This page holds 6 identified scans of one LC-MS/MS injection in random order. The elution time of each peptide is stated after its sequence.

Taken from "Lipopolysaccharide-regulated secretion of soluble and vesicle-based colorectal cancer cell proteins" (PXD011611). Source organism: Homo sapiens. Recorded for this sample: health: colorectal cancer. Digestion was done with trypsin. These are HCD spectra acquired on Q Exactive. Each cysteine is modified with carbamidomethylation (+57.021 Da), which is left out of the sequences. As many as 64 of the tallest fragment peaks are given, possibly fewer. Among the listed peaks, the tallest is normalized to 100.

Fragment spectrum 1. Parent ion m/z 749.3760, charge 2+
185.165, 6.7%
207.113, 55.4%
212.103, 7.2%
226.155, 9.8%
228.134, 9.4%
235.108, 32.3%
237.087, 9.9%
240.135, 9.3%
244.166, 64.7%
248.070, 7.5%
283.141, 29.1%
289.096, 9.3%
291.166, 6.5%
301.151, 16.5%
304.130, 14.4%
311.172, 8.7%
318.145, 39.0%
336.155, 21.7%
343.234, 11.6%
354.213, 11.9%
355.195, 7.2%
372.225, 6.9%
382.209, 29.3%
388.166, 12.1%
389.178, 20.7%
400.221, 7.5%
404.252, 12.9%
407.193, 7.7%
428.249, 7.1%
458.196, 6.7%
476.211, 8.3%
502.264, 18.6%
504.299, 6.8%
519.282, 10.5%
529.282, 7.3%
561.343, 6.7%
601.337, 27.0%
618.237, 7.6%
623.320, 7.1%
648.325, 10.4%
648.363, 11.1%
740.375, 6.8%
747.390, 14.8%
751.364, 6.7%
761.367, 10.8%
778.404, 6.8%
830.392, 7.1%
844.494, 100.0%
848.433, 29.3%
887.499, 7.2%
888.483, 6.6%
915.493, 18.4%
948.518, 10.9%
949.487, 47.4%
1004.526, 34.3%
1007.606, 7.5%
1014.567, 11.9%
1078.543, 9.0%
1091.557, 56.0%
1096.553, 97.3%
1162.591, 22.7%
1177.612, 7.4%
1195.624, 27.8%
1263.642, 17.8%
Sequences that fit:
#1 SFTASCPVSAFVPK, probability 99%
Peak identities: a2 (207.11), y2-H2O (226.16), b2 (235.11), y2 (244.17), internal SC (248.07), b3-H2O (318.15), b3 (336.16), y3 (343.23), internal PVSA (355.20), b4 (407.19), b5-H2O (476.21), internal PVSAF (502.26), y5 (561.34), internal PVSAFV (601.34), y12-H2O^2 (623.32), prec-H2O^2 (740.38), y8 (844.49), y9 (1004.53), y10 (1091.56), y11 (1162.59), y12 (1263.64)
Elution time: 55.6 minutes

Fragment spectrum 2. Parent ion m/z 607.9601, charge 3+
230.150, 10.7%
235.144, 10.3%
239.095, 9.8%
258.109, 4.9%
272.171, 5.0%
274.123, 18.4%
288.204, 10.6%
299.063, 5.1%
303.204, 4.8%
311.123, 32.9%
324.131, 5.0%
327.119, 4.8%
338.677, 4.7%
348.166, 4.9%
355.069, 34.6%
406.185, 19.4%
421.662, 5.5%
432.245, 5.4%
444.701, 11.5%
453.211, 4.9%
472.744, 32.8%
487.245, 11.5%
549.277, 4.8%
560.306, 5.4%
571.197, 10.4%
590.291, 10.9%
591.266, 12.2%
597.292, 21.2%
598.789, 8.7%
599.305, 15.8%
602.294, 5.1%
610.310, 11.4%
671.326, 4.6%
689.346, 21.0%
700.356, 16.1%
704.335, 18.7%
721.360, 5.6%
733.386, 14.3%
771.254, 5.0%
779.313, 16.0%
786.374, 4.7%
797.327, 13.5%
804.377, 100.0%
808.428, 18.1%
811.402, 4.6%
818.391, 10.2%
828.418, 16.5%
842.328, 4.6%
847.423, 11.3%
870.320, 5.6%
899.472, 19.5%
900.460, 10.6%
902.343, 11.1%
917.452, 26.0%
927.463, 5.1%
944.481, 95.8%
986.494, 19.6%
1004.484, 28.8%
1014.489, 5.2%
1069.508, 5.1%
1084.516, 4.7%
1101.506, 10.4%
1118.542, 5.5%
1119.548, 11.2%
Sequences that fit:
#1 M(ox)NKSNLNSLDEQEGVK, probability 99%
Peak identities: y3 (303.20), y4 (432.25), b8-NH3^2 (444.70), b8^2 (453.21), y5 (560.31), b5 (591.27), prec-NH3^3 (602.29), y6-H2O (671.33), y6 (689.35), b6 (704.34), y7-H2O (786.37), y7 (804.38), b7 (818.39), y8 (917.45), y9-H2O (986.49), y9 (1004.48), y10-NH3 (1101.51), y10 (1118.54)
Elution time: 25.5 minutes

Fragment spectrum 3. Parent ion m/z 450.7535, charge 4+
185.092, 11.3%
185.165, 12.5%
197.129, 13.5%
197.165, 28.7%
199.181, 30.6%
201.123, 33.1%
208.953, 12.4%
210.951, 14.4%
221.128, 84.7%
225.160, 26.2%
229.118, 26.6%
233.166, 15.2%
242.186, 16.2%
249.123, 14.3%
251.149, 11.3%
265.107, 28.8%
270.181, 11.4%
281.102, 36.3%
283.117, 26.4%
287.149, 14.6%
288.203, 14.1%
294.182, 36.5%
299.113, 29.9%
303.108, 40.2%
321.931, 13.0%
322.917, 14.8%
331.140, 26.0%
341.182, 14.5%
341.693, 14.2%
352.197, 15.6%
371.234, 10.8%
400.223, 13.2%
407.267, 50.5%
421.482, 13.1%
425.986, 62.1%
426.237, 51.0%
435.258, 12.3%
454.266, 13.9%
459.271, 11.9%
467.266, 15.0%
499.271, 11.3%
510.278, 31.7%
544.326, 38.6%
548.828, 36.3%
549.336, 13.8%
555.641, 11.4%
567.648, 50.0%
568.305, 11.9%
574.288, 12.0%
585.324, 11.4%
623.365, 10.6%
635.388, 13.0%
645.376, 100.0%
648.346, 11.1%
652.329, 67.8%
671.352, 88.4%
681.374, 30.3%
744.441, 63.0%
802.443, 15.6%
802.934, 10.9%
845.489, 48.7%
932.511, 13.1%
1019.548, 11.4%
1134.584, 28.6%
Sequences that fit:
#1 VPDKLLDSSTVTHLFK, probability 99%
Peak identities: b2 (197.13), y2 (294.18), internal PDK (341.18), internal THL (352.20), y3 (407.27), y15^4 (425.99), b8-NH3^2 (426.24), internal PDKL (454.27), internal THLF (499.27), y9^2 (510.28), y4 (544.33), y15^3 (567.65), y5 (645.38), y6 (744.44), y14^2 (802.44), y7 (845.49), y8 (932.51), y9 (1019.55), y10 (1134.58)
Elution time: 58.9 minutes

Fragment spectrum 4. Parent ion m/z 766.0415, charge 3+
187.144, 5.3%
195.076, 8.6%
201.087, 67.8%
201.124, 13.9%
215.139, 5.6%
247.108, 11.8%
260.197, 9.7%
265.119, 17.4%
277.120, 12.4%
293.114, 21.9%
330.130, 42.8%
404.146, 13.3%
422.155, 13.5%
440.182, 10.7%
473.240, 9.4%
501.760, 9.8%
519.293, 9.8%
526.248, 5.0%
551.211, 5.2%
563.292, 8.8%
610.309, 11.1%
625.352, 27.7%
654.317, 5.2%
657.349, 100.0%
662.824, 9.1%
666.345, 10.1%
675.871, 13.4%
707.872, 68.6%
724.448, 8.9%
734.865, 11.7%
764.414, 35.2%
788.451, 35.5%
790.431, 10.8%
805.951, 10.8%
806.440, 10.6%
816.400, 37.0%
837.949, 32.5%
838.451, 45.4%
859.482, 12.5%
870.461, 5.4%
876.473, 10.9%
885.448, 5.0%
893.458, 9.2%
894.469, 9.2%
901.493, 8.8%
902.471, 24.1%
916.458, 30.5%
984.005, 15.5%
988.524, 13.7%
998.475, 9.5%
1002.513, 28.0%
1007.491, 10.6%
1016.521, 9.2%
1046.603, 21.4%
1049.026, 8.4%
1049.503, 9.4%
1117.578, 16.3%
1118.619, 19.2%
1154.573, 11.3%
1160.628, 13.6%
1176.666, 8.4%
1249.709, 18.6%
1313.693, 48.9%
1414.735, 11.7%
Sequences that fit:
#1 AEEYEFLTPVEEAPKGM(ox)LAR, probability 99%
Peak identities: internal LT-CO (187.14), b2 (201.09), internal LT (215.14), internal EY-CO (265.12), internal EF (277.12), internal EY (293.11), b3 (330.13), internal EEY-H2O (404.15), internal EEY (422.16), internal YEF (440.18), internal PVEEA (526.25), y5 (563.29), y12-CH4SO^2 (625.35), y12^2 (657.35), y13-CH4SO^2 (675.87), y13^2 (707.87), y7-CH4SO (724.45), y14^2 (764.41), y7 (788.45), y15-CH4SO^2 (805.95), y15^2 (837.95), y15^2 13C (838.45), y8 (859.48), y16-H2O^2 (893.46), y16^2 (902.47), y17^2 (984.01), y9 (988.52), y10 (1117.58), y12 (1313.69), y13 (1414.74)
Elution time: 56.3 minutes

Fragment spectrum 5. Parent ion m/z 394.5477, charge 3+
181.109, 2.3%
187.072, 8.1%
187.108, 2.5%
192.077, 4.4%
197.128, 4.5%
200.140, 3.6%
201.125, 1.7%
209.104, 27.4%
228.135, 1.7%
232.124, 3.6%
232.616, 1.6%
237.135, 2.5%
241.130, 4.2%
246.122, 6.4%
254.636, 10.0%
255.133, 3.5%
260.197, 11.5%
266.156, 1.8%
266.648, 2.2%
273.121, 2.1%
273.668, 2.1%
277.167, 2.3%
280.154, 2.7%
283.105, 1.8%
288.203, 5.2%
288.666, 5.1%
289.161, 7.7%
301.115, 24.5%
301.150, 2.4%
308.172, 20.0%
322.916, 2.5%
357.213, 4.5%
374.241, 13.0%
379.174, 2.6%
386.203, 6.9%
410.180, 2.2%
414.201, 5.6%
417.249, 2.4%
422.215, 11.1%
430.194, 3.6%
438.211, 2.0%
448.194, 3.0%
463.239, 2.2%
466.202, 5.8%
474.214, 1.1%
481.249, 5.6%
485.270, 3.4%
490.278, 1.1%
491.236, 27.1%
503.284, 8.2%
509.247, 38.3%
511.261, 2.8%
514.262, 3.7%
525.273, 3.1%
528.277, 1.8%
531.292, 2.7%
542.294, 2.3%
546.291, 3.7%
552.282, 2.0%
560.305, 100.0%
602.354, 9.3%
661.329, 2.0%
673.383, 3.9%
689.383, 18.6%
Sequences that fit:
#1 AHVNSLGENLK, probability 99%
Peak identities: a2 (181.11), internal GE (187.07), internal NL-CO (200.14), internal SL (201.13), b2 (209.10), internal NL (228.14), internal HV (237.14), b5-H2O^2 (246.12), y2 (260.20), internal GEN-H2O (283.11), internal GEN (301.12), internal VNS (301.15), b3 (308.17), y3-NH3 (357.21), y3 (374.24), internal LGEN (414.20), b4 (422.22), internal HVNS (438.21), a5 (481.25), y4-H2O (485.27), b5-H2O (491.24), y4 (503.28), b5 (509.25), y5-H2O (542.29), y5 (560.31), y6 (673.38)
Elution time: 24.8 minutes

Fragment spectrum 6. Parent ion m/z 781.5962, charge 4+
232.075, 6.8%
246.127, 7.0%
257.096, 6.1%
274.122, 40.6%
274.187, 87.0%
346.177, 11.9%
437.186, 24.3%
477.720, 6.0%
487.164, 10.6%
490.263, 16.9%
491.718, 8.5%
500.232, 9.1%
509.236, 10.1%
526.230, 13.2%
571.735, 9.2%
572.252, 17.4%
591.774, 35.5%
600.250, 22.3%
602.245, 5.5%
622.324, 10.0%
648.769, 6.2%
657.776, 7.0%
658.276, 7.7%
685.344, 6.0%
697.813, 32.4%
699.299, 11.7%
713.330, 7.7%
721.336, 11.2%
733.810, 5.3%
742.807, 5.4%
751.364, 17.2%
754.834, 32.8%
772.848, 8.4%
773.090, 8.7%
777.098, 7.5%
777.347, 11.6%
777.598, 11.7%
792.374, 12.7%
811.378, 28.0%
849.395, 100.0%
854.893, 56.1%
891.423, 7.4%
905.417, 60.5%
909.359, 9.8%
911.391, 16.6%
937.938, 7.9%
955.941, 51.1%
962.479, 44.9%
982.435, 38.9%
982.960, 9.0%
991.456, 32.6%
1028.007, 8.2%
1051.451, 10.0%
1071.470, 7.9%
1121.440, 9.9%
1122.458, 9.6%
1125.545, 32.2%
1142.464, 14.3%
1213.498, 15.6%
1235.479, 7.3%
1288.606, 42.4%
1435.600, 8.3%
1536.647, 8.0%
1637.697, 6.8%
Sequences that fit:
#1 LEEHLECACATTSLNPDYREEDTDVR, probability 99%
Peak identities: internal CA (232.08), y2 (274.19), y4 (490.26), b8^2 (491.72), b4 (509.24), b9^2 (571.74), y9^2 (591.77), b5 (622.32), b11-H2O^2 (648.77), b11^2 (657.78), b11^2 13C (658.28), y11^2 (697.81), b12-H2O^2 (699.30), b13-H2O^2 (742.81), b6 (751.36), y12^2 (754.83), prec-H2O^4 (777.10), prec-NH3^4 (777.35), prec-NH3^4 13C (777.60), y13^2 (811.38), y14^2 (854.89), y15^2 (905.42), b7 (911.39), y16^2 (955.94), b8 (982.44), y17^2 (991.46), y18^2 (1071.47), b9 (1142.46), b10 (1213.50)
Elution time: 42.6 minutes